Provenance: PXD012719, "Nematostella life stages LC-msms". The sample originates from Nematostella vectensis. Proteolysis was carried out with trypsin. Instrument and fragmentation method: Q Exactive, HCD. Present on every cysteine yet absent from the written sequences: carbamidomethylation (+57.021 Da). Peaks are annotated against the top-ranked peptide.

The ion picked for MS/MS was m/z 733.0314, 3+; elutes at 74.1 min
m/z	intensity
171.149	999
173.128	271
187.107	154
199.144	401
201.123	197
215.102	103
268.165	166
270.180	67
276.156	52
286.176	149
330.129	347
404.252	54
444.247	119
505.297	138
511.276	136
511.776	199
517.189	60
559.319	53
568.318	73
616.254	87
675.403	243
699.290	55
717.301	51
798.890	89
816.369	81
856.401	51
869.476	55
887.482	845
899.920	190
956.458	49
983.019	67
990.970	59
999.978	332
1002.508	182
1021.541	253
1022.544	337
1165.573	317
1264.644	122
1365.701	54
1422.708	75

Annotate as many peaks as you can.
276.156	y2
404.252	y3
505.297	y4
675.403	y6
887.482	y8
444.247	y8++
1002.508	y9
1165.573	y10
1264.644	y11
1422.708	y13
798.890	y15++
856.401	y16++
899.920	y17++
956.458	y18++
999.978	y19++
199.144	b2
286.176	b3
869.476	y8-H2O
990.970	y19-H2O++
268.165	b3-H2O
171.149	a2
173.128	internal SL-CO
187.107	internal VS
201.123	internal SL

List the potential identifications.
1) VVSLSDSSGTVYDPDGITKEK: firm, 99%

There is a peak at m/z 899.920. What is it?
m/z 899.920 is assigned as y17++, that is, the last 17 residues (SDSSGTVYDPDGITKEK), charge 2+.

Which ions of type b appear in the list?
b2 and b3.

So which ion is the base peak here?
At m/z 171.149: a2, corresponding to the first 2 residues (VV), charge 1+, minus CO.

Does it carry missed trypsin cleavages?
The count is 1, after K19.